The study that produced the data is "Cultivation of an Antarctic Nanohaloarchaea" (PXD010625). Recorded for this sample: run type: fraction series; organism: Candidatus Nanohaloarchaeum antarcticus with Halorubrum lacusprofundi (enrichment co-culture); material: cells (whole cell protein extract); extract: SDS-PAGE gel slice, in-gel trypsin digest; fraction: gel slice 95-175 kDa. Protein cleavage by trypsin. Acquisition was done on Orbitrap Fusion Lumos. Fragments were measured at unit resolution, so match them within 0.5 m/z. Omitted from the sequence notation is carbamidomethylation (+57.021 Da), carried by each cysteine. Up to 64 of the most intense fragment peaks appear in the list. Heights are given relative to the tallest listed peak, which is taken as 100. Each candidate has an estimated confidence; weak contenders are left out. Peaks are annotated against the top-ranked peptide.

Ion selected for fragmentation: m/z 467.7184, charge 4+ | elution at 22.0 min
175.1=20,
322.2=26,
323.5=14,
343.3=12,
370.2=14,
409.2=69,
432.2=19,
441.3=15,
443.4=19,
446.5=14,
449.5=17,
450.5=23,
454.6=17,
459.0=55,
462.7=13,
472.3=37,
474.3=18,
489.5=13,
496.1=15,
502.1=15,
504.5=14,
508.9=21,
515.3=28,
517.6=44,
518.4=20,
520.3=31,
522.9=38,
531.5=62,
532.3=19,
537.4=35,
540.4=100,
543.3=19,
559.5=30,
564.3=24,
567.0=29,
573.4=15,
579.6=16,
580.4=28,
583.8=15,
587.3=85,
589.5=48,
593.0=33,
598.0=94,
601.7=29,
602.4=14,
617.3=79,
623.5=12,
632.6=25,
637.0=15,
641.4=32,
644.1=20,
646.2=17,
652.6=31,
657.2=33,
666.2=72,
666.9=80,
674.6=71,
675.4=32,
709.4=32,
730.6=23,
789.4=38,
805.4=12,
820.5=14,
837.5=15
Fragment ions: 175.1 y1, 322.2 y2, 409.2 y3, 537.4 y4, 540.4 y9(2+), 598.0 y10(2+), 641.4 y11(2+), 472.3 b4, 587.3 b5, 789.4 b7, 508.9 b9(2+), 573.4 b10(2+), 730.6 b13(2+), 564.3 b10-18(2+), 666.2 b12(2+) or y5
Candidate peptides:
  LRSDDSDAREGEQSFR: 99%
Modifications: none; Molecular formula: C74H118N26O31; Explained intensity: 35%; Cleavages seen: 10 of 15; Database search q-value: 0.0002